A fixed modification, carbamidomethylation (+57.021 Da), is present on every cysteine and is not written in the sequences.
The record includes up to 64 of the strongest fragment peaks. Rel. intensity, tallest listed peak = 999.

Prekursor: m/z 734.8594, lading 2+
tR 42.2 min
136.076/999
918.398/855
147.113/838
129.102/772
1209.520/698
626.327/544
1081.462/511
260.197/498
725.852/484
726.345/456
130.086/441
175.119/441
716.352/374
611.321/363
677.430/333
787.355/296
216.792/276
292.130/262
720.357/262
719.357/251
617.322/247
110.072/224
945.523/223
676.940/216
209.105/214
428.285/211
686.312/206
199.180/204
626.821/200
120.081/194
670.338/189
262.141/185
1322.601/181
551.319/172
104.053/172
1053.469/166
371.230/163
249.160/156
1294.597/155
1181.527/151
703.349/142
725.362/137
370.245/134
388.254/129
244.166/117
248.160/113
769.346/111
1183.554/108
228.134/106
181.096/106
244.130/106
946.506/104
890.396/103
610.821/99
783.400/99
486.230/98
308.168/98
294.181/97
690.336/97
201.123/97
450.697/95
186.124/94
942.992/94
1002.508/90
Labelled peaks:
147.11 y1
260.20 y2
388.25 y3
551.32 y4
783.40 y6
1183.55 y10
670.34 y11^2
486.23 b4
686.31 b6
787.36 b7
918.40 b8
1081.46 b9
1209.52 b10
1322.60 b11
129.10 y1-H2O
130.09 y1-NH3
370.25 y3-H2O
371.23 y3-NH3
769.35 b7-H2O
450.70 b8-H2O^2
1053.47 a9
1181.53 a10
725.85 precursor-H2O^2
726.35 precursor-NH3^2
292.13 int(YQ)
104.05 immonium M
136.08 immonium Y
Plausible peptides:
  [Acetyl]-SRAEAETMYQIK 65%
  anything else 35%
Measured neutral mass: 1467.704 Da

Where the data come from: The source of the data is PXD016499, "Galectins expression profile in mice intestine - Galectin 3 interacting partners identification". The sample originates from Mus musculus. Sample conditions: strain: C57BL/6; material: jejunum enterocytes. Enzyme: trypsin. The fragmentation method was HCD.